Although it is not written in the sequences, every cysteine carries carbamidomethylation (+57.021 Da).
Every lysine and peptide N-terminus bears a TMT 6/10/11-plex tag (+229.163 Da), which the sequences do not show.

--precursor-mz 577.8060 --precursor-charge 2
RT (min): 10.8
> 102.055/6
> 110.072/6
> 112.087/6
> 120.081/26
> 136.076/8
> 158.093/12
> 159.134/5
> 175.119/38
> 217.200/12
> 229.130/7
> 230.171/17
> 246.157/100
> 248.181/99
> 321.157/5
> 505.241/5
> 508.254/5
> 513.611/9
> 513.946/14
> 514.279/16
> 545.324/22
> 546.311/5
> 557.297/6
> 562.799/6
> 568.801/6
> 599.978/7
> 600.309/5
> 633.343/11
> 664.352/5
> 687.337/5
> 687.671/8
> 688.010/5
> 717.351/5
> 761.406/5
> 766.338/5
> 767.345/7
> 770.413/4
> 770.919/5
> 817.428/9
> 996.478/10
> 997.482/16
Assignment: GTASSPSYR (99%)
PTMs: only the fixed ones; Molecular formula: C46[13C]4H80N13[15N]O17; Precursor mass error: +3.8 ppm; Matched intensity: 22%; Bonds covered: 4 of 8; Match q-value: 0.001; Neutral mass: 1153.597 Da; Order not shown by the fragments: G1-S4, P6-S7
Peaks accounted for: Imm-R-NH3 = 112.09; Imm-Y = 136.08; y1-NH3 = 158.09; y1 = 175.12; intact tag = 230.17; y2-NH3 = 321.16; y4-NH3 = 505.24; b4 = 546.31; precursor-H2O(2+) = 568.80; b5 = 633.34; b7 = 817.43

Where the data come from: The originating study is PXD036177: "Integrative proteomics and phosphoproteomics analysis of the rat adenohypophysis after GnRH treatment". Sample: Rattus norvegicus. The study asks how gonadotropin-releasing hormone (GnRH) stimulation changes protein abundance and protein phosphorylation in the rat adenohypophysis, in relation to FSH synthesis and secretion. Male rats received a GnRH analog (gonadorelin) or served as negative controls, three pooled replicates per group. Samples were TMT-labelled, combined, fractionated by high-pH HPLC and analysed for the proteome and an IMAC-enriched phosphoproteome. Protease used: trypsin. The peptide ions were fragmented by HCD; the mass spectrometer was Q Exactive HF.